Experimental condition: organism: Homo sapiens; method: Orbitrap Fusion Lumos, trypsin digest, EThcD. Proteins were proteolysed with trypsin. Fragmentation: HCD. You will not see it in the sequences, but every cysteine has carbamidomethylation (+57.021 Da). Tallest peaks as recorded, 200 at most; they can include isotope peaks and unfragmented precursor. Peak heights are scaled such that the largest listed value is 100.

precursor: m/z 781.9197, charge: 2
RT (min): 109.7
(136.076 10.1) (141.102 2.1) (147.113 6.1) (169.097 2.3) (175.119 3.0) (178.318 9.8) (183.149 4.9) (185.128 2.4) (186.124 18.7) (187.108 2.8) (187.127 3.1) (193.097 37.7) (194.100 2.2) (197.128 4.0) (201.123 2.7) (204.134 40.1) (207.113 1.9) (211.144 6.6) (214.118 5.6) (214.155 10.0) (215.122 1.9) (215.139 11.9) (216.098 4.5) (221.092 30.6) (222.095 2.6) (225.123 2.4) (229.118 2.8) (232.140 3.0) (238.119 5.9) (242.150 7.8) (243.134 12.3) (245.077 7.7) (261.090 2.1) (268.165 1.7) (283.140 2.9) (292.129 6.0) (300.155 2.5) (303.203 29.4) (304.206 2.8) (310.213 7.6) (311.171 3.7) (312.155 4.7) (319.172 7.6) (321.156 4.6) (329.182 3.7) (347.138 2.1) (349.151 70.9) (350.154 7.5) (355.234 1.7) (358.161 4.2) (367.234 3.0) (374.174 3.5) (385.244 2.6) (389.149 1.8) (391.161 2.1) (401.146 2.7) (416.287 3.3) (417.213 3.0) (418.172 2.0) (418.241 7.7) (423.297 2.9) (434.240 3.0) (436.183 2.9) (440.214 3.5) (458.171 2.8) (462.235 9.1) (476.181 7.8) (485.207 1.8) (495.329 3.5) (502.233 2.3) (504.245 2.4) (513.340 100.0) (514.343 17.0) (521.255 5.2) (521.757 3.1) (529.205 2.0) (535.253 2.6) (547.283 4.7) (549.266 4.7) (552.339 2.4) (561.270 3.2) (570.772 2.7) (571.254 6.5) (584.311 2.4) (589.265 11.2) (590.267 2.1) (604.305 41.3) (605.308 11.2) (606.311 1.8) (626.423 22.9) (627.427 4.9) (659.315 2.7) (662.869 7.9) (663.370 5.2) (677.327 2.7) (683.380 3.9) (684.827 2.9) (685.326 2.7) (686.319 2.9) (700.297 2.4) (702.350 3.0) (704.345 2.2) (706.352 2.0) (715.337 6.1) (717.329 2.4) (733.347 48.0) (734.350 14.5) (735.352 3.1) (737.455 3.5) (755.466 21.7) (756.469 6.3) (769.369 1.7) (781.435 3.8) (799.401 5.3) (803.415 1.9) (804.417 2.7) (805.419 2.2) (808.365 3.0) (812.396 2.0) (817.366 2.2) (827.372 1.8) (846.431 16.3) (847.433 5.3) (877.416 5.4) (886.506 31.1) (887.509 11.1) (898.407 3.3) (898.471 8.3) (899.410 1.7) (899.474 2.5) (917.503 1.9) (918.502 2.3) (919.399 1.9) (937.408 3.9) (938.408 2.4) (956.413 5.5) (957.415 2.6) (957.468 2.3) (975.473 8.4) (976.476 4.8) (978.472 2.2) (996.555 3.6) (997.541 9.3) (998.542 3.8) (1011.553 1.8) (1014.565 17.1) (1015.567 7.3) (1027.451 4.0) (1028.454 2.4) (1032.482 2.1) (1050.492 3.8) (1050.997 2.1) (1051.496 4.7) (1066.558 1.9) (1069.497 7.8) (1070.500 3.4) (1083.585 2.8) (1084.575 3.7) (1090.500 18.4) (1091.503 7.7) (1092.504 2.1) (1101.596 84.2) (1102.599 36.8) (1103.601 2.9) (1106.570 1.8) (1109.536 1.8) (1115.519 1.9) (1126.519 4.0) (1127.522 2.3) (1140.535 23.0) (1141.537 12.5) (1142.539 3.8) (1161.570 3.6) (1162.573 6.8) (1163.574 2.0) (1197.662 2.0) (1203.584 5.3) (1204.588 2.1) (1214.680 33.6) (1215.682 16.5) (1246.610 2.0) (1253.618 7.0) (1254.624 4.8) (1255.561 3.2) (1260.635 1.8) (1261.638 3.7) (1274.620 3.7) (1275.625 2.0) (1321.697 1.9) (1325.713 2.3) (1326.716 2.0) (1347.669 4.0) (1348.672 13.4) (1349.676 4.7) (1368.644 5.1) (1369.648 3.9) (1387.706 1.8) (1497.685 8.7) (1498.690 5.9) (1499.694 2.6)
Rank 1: GYQISQMELPIVGK
Estimated probability: 99%
Modified residues: none | Calculated monoisotopic mass: 1561.8174 Da | Matched intensity: 57% | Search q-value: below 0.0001 | Precursor neutral mass: 1561.825 Da
Matched peaks:
- 136.076: imm Y
- 147.113: y1+
- 183.149: int(LP-CO)
- 186.124: y2-H2O+
- 187.108: y2-NH3+
- 187.127: y2-H2O+ 13C
- 193.097: a2+
- 194.100: a2+ 13C
- 201.123: int(IS)
- 204.134: y2+
- 211.144: int(LP)
- 214.155: int(QI-CO)
- 216.098: int(SQ)
- 221.092: b2+
- 222.095: b2+ 13C
- 242.150: int(QI)
- 261.090: int(ME)
- 292.129: int(YQ)
- 303.203: y3+
- 304.206: y3+ 13C
- 310.213: int(PIV)
- 311.171: int(QIS-H2O)
- 321.156: a3+
- 329.182: int(QIS)
- 347.138: int(SQM)
- 349.151: b3+
- 350.154: b3+ 13C
- 367.234: int(PIVG)
- 374.174: int(MEL)
- 389.149: int(QME)
- 416.287: y4+
- 423.297: int(LPIV)
- 434.240: a4+
- 462.235: b4+
- 476.181: int(SQME)
- 502.233: int(QMEL)
- 513.340: y5+
- 514.343: y5+ 13C
- 549.266: b5+
- 626.423: y6+
- 627.427: y6+ 13C
- 659.315: b6-H2O+
- 662.869: y12-H2O++
- 663.370: y12-H2O++ 13C
- 677.327: b6+
- 737.455: y7-H2O+
- 755.466: y7+
- 756.469: y7+ 13C
- 808.365: b7+
- 886.506: y8+
- 887.509: y8+ 13C
- 919.399: b8-H2O+
- 937.408: b8+
- 938.408: b8+ 13C
- 996.555: y9-H2O+
- 997.541: y9-NH3+
- 998.542: y9-NH3+ 13C
- 1014.565: y9+
- 1015.567: y9+ 13C
- 1032.482: b9-H2O+
- 1050.492: b9+
- 1051.496: b9+ 13C
- 1083.585: y10-H2O+
- 1084.575: y10-NH3+
- 1101.596: y10+
- 1102.599: y10+ 13C
- 1103.601: y10+ 13C2
- 1197.662: y11-NH3+
- 1214.680: y11+
- 1215.682: y11+ 13C
- 1260.635: b11+
- 1325.713: y12-NH3+
- 1326.716: y12-NH3+ 13C
Looks chimeric with: IEESLSHCLAIDEIEGEVSGR, charge 3, m/z 781.71; its peaks: y1+ 175.119, y2+ 232.140, b2+ 243.134, y3+ 319.172, y4+ 418.241, y5+ 547.283, y6+ 604.305, y7+ 733.347, y8+ 846.431, b8+ 956.413, y9+ 975.473, b9+ 1069.497, y10+ 1090.500, b10+ 1140.535, y11+ 1203.584, b11+ 1253.618, y12+ 1274.620, b12+ 1368.644, y13+ 1387.706, b13+ 1497.685